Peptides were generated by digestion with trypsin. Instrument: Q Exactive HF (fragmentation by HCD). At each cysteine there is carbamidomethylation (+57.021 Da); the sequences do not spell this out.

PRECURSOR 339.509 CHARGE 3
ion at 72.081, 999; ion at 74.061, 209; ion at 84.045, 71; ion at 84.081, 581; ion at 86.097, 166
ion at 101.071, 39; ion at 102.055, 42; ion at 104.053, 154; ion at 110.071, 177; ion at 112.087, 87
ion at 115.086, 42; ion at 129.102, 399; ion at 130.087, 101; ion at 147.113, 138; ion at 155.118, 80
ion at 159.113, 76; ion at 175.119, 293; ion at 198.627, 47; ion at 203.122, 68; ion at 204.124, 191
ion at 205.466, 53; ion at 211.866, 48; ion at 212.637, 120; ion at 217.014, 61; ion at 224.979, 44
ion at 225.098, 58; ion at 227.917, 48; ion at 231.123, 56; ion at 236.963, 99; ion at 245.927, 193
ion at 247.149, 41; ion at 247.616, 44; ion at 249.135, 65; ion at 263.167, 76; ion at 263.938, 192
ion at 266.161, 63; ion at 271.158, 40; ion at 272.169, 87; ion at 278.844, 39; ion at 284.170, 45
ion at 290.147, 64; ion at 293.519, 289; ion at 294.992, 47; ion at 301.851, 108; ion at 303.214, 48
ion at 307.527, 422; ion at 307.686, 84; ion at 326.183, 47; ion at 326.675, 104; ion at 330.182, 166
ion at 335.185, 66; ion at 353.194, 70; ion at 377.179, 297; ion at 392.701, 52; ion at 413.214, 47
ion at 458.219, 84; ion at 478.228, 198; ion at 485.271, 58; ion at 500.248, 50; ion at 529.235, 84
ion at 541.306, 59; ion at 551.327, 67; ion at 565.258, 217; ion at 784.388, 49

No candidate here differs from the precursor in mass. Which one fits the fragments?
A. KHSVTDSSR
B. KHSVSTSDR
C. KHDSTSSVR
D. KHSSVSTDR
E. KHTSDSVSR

Candidate B. In terms of matched b and y ions, the counts are 4 for A, 7 for B, 2 for C, 5 for D and 2 for E.

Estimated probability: 99%
Peak annotations: y(1)+ (175.119), y(2)+ (290.147), y(3)+ (377.179), y(4)+ (478.228), y(5)+ (565.258), b(2)+ (266.161), b(3)+ (353.194), b(2)-NH3+ (249.135), b(3)-H2O+ (335.185), imm(V) (72.081), imm(T) (74.061), imm(K-NH3) (84.081), imm(H) (110.071), imm(R-NH3) (112.087)